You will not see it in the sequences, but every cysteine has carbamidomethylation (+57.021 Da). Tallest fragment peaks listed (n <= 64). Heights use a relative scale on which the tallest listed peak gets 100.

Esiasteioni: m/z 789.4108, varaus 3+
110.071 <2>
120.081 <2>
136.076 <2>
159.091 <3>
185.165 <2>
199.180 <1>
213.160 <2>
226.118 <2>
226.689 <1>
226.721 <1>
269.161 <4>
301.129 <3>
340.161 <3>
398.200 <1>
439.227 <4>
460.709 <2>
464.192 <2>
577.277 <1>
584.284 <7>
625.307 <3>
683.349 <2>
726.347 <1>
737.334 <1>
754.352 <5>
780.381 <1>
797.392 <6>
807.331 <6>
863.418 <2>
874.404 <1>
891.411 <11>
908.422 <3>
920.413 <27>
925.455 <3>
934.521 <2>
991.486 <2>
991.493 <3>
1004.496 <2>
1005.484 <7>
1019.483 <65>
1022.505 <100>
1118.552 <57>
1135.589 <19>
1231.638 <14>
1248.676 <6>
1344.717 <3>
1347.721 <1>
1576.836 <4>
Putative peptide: YHYIDDLVVILPQNVWEHL, secure, 99%
Mods: none; Mass error: -0.0 ppm; Backbone bonds with an ion: 15 of 18; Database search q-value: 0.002; Organism: Homo sapiens; Observed mass: 2365.211 Da; Peptide ends: one end was not made by the enzyme; Order not fixed by the main ion series: Y1-H2, H18-L19
Matched peaks:
m/z 269.161: y2
m/z 398.200: y3
m/z 584.284: y4
m/z 683.349: y5
m/z 797.392: y6
m/z 925.455: y7
m/z 1022.505: y8
m/z 1135.589: y9
m/z 1248.676: y10
m/z 301.129: b2
m/z 464.192: b3
m/z 577.277: b4
m/z 807.331: b6
m/z 920.413: b7
m/z 460.709: b7^2
m/z 1019.483: b8
m/z 1118.552: b9
m/z 1231.638: b10
m/z 1344.717: b11
m/z 908.422: y7-17
m/z 1004.496: y8-18
m/z 1005.484: y8-17
m/z 991.486: a8
m/z 185.165: int LV-28
m/z 213.160: int LV
m/z 226.118: int PQ
m/z 340.161: int PQN
m/z 439.227: int PQNV
m/z 625.307: int PQNVW
m/z 754.352: int PQNVWE
m/z 110.071: immonium H
m/z 136.076: immonium Y
m/z 159.091: immonium W

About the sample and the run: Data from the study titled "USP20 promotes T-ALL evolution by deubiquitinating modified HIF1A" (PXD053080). The sample was sourced from Homo sapiens. Proteins were digested with trypsin. Instrument for these spectra: Orbitrap Exploris 480. Charge deconvolution was applied to those fragments whose charge was readable.